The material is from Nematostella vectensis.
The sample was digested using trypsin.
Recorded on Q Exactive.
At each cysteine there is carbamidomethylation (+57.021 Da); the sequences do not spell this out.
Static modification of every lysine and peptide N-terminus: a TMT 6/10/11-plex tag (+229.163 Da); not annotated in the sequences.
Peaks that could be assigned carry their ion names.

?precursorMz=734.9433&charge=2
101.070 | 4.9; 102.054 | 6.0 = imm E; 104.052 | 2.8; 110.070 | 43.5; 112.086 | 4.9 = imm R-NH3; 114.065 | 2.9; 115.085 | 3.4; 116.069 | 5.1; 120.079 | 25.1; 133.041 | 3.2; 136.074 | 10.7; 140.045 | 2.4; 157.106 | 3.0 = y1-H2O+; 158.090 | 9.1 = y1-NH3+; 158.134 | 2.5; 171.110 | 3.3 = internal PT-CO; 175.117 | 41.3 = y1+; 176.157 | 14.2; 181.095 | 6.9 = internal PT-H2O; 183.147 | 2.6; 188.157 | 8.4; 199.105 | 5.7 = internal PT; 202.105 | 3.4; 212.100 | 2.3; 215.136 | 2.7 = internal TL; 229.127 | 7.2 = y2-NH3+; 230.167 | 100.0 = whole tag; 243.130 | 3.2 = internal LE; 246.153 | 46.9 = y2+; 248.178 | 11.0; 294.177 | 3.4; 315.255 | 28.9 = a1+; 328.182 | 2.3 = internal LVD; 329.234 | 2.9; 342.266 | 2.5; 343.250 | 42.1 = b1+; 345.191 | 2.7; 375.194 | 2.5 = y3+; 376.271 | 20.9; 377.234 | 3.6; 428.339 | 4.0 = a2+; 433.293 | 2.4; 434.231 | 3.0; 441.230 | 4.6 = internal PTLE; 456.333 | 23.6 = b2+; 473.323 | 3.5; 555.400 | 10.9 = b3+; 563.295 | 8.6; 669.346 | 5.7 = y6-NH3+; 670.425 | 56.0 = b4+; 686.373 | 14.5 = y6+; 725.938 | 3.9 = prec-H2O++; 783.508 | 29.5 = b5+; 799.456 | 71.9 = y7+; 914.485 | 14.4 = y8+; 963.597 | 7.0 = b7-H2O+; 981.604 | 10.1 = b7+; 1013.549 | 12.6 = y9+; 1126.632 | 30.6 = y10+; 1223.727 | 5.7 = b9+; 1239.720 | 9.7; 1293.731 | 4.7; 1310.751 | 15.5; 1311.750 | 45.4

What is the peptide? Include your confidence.
ILVDLPTLEAR
Certainty: 99%

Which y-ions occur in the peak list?
y1, y2, y3, y6, y7, y8, y9 and y10.

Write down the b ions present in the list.
b1, b2, b3, b4, b5, b7 and b9.

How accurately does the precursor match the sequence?
From the calculated m/z, 734.9505, an error of -9.7 ppm follows.